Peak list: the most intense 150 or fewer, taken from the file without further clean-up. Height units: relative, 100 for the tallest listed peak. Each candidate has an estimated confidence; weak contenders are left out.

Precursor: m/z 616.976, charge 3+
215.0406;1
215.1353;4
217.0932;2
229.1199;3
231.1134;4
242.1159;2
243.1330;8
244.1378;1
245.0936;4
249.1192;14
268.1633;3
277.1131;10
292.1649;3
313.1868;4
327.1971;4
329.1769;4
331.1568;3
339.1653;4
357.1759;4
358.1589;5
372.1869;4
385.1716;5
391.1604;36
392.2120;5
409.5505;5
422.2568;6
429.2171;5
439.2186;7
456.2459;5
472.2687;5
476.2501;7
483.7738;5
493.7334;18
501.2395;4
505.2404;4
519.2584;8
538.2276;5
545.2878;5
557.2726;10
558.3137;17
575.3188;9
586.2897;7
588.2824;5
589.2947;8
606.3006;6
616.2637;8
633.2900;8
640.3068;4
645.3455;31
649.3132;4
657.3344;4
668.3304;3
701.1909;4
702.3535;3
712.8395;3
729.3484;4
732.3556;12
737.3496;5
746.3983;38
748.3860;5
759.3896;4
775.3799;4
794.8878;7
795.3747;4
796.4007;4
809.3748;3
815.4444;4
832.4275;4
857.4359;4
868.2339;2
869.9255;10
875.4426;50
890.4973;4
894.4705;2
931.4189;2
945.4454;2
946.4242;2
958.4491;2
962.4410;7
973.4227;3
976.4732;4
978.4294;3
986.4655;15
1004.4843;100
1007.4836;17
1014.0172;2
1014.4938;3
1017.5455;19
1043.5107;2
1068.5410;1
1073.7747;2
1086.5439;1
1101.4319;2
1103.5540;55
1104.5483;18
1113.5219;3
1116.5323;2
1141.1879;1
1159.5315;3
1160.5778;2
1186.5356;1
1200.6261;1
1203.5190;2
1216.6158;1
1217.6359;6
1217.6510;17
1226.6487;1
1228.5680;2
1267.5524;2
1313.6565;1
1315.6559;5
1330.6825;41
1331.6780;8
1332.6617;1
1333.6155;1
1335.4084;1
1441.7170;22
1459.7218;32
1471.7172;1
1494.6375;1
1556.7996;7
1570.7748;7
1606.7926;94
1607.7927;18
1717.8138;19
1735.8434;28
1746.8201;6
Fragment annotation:
229.1199,internal-VE
243.1330,b2
244.1378,b2 13C
339.1653,internal-ENL-H2O
357.1759,internal-ENL
391.1604,internal-FEN
429.2171,y7-H2O++
456.2459,internal-ENLV
501.2395,b4-H2O
558.3137,y4
633.2900,b5
645.3455,y5
657.3344,y11-NH3++
729.3484,b6-NH3
746.3983,y6
794.8878,y13-H2O++
857.4359,y7-H2O
875.4426,y7
986.4655,y8-H2O
1004.4843,y8
1103.5540,y9
1104.5483,y9 13C
1313.6565,y11-NH3
1330.6825,y11
1331.6780,y11 13C
1441.7170,y12-H2O
1459.7218,y12
1606.7926,y13
1607.7927,y13 13C
1717.8138,y14-H2O
1735.8434,y14
Putative IDs:
1) LEFENLVEETSHFVR (firm, 99%)
Mods: none
Theoretical neutral mass: 1847.9054 Da
Explained intensity: 61%
Species: Homo sapiens

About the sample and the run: Species: Homo sapiens. For digestion, trypsin was used. Instrument: timsTOF Pro. Processing: isotope clusters collapsed and converted to charge 1; other peaks left as measured.